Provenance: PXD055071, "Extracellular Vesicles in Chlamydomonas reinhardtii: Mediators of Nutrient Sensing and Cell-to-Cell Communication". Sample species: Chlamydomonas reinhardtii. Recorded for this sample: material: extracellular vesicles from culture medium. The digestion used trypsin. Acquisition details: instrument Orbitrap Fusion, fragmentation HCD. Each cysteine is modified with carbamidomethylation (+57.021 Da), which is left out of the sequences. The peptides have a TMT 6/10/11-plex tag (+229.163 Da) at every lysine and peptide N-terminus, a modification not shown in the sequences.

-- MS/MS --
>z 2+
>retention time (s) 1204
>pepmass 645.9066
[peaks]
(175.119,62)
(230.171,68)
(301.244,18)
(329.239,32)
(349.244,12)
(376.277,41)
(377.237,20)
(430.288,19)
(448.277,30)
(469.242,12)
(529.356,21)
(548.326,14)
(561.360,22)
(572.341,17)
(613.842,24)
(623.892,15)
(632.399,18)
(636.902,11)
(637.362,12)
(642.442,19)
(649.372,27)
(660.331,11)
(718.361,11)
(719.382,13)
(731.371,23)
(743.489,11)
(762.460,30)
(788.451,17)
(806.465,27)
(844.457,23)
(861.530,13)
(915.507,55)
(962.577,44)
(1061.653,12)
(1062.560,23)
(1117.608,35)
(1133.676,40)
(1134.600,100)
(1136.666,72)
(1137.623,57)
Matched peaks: 376.28 y1+ +K | 548.33 y3+ +GD | 649.37 y4+ +T | 762.46 y5+ +L | 861.53 y6+ +V | 962.58 y7+ +T | 329.24 b1+ +V | 430.29 b2+ +T | 529.36 b3+ +V | 642.44 b4+ +L | 743.49 b5+ +T | 301.24 a1+ | 636.90 precursor-H2O++ | 230.17 whole tag
Match: VTVLTGDK
ID confidence: high
Error: +2.0 ppm
Matched intensity: 32%
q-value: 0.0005
Protein: Probable N-acetyl-gamma-glutamyl-phosphate reductase, chloroplastic (CHLRE_03g146187v5, A8J2X6)
Location: 67-74
Taxon: Chlamydomonas reinhardtii
Neutral mass: 1289.799 Da
Order not fixed by the main ion series: G6-D7